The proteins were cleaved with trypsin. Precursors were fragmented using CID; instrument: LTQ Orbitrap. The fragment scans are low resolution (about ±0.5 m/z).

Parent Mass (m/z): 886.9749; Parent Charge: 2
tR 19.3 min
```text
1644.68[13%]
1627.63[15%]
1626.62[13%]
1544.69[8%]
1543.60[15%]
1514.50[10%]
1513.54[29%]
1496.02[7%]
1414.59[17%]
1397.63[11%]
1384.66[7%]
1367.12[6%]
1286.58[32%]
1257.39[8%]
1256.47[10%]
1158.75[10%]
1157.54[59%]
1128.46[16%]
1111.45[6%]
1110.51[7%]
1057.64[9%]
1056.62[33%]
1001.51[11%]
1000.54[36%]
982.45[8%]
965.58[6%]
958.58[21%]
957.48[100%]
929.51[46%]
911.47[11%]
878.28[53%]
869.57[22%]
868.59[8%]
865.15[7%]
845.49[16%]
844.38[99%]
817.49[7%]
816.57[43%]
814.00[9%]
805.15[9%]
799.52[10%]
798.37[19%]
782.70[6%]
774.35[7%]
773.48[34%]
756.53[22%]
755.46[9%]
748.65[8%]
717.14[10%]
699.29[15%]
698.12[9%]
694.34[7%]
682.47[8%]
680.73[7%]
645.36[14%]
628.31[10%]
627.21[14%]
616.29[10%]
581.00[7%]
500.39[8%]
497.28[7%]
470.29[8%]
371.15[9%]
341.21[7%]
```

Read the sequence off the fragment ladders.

Precursor m/z = 886.9749, charge = 2+, neutral mass = 1771.935 Da.

y ions, from the C-terminus, starting at water plus a proton (19.018):
y ion 645.36: +626.34 = a gap of unknown composition
y ion 773.48: +128.12 = K/Q
y ion 844.38: +70.90 = A
y ion 957.48: +113.10 = L/I
y ion 1056.62: +99.14 = V
y ion 1157.54: +100.92 = T
y ion 1286.58: +129.04 = E
y ion 1414.59: +128.01 = K/Q
y ion 1543.60: +129.01 = E
y ion 1644.68: +101.08 = T
Intact peptide (MH+) less the final y ion: 128.26 = K/Q

b series, read from the N-terminus, starting from a proton (1.007):
b ion 616.29: +615.28 = a gap of unknown composition
b ion 717.14: +100.85 = T
b ion 816.57: +99.43 = V
b ion 929.51: +112.94 = L/I
b ion 1000.54: +71.03 = A
b ion 1128.46: +127.92 = K/Q
b ion 1256.47: +128.01 = K/Q
b ion 1384.66: +128.19 = K/Q
b ion 1513.54: +128.88 = E
b ion 1626.62: +113.08 = L/I
Interval from the last b ion to the full peptide (MH+ less H2O): 128.31 = K/Q

The assignment is KTEQETVLAQQQEIK, and calculation gives its mass as 1771.932 Da. The ladders do not distinguish L from I or K from Q.

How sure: secure
Matched peaks:
ion	m/z
b3-H2O	341.21
y3-H2O	371.15
b4-NH3 or y8-H2O++	470.29
b5	616.29
y5-H2O	627.21
y5	645.36
b6-H2O	699.29
b6	717.14
y6-H2O	755.46
y6	773.48
y6 iso1	774.35
b7-H2O	798.37
b7-H2O iso1	799.52
b14++ or y14-H2O++	814.00
b7	816.57
b7 iso1	817.49
y7	844.38
y7 iso1	845.49
prec-H2O++	878.28
b8-H2O	911.47
b8	929.51
y8	957.48
y8 iso1	958.58
b9-H2O	982.45
b9	1000.54
b9 iso1	1001.51
y9	1056.62
y9 iso1	1057.64
b10-H2O	1110.51
b10	1128.46
y10	1157.54
b11	1256.47
b11 iso1	1257.39
y11	1286.58
b12	1384.66
y12-NH3	1397.63
y12	1414.59
b13	1513.54
b13 iso1	1514.50
y13	1543.60
y13 iso1	1544.69
b14	1626.62
y14-NH3	1627.63
y14	1644.68